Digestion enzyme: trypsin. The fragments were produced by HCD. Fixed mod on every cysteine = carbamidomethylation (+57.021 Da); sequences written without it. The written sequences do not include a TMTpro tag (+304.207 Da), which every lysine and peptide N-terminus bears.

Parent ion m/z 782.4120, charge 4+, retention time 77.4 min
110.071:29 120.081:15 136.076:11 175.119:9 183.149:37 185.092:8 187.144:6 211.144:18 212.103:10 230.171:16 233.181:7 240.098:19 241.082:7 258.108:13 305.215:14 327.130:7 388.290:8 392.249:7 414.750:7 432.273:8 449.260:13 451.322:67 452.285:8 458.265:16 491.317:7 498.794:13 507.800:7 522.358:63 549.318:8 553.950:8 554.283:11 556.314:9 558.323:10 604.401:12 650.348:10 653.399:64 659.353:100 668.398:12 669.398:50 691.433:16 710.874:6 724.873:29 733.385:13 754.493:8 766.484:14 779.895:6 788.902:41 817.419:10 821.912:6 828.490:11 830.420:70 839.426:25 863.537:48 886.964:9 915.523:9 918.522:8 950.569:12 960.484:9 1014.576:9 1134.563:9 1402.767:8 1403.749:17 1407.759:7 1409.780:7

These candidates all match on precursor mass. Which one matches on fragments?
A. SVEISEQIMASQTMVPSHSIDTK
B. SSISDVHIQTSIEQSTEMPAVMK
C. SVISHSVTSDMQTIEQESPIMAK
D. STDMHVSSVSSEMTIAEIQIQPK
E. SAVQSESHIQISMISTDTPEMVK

Choose C, SVISHSVTSDMQTIEQESPIMAK. Matching b and y ions: 3 for A, 2 for B, 22 for C, 2 for D and 3 for E.

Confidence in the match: 99%
Fragment matches: 659.353 is b10^2; 830.420 is b13-18^2; 451.322 is y1; 653.399 is y3; 522.358 is y2; 863.537 is y5; 788.902 is b12^2; 183.149 is int PI-28; 110.071 is immonium H; 724.873 is b11^2; 839.426 is b13^2; 240.098 is int EQ-18; 211.144 is int PI; 691.433 is b4; 458.265 is b6^2; 766.484 is y4; 305.215 is intact tag; 258.108 is int EQ; 449.260 is b6-18^2; 498.794 is b7-18^2; 950.569 is y6; 604.401 is b3; 828.490 is b5; 650.348 is b10-18^2; 558.323 is b8^2; 915.523 is b6; 886.964 is b14-18^2; 960.484 is b15^2; 432.273 is y5^2; 549.318 is b8-18^2; 185.092 is int SP; 507.800 is b7^2; 392.249 is b1; 414.750 is b5^2; 491.317 is b2; 779.895 is b12-18^2